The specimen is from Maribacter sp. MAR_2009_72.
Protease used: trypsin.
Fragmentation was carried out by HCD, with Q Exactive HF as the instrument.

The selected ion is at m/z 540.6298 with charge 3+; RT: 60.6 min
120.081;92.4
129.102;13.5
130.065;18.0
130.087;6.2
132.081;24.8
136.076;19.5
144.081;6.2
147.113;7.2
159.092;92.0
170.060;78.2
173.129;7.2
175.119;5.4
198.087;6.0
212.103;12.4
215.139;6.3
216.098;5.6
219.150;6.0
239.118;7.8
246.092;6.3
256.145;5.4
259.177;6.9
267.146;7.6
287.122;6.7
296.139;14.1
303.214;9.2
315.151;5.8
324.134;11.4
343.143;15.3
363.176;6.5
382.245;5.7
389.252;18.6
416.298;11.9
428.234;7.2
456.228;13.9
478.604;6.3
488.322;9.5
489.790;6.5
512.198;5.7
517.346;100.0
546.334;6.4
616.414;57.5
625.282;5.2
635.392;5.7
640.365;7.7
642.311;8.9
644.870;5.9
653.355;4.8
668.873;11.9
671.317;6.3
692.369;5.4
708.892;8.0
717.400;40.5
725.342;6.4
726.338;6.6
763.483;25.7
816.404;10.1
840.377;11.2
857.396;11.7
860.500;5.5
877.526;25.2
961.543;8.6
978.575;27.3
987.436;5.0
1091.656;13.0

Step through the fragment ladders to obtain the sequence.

The precursor appears at m/z 540.6298 with charge 3+; its neutral mass is 1618.868 Da.

y ladder (C-terminus first), start = water + proton (19.018):
y1 147.113: +128.095 = K
y2 303.214: +156.101 = R
y3 416.298: +113.084 = L/I
y4 517.346: +101.048 = T
y5 616.414: +99.068 = V
y6 763.483: +147.069 = F
y7 877.526: +114.043 = N
y8 978.575: +101.049 = T
y9 1091.656: +113.081 = L/I
From: last y ion; to: whole peptide (MH+); difference: 528.22 = a gap that this step does not resolve

The b series is read from the N-terminus and starts from a proton (1.007):
b(n) 642.311: +641.304 = a gap that this step does not resolve
b(n) 857.396: +215.085 = a gap that may be N + T, or Q + S (this step gives no order)

These steps get as far as [528.22]LTNFVTLRK, leaving the gaps open. L is written for L/I.

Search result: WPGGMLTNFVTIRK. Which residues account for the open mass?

Gap 528.22 -> WPGGM (528.215)
The peptide's calculated mass is 1618.865 Da.

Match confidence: 0.99
Fragment ions: 517.346 -> y_4; 120.081 -> imm. F; 159.092 -> imm. W; 616.414 -> y_5; 717.400 -> y_13++; 978.575 -> y_8; 763.483 -> y_6; 877.526 -> y_7; 343.143 -> internal-PGGM; 456.228 -> internal-PGGML; 129.102 -> y_1-H2O; 1091.656 -> y_9; 212.103 -> internal-PGG; 416.298 -> y_3; 668.873 -> y_12++; 857.396 -> b_8; 840.377 -> b_8-NH3; 303.214 -> y_2; 642.311 -> b_6; 961.543 -> y_8-NH3; 708.892 -> y_13-NH3++; 640.365 -> y_11++; 147.113 -> y_1; 259.177 -> y_4++; 489.790 -> y_8++; 725.342 -> b_7-H2O; 546.334 -> y_9++; 215.139 -> internal-LT; 478.604 -> y_13+++; 246.092 -> internal-GGM; 130.087 -> y_1-NH3; 198.087 -> internal-TN-H2O; 382.245 -> y_6++; 216.098 -> internal-TN; 860.500 -> y_7-NH3; 256.145 -> a_2; 987.436 -> b_9-NH3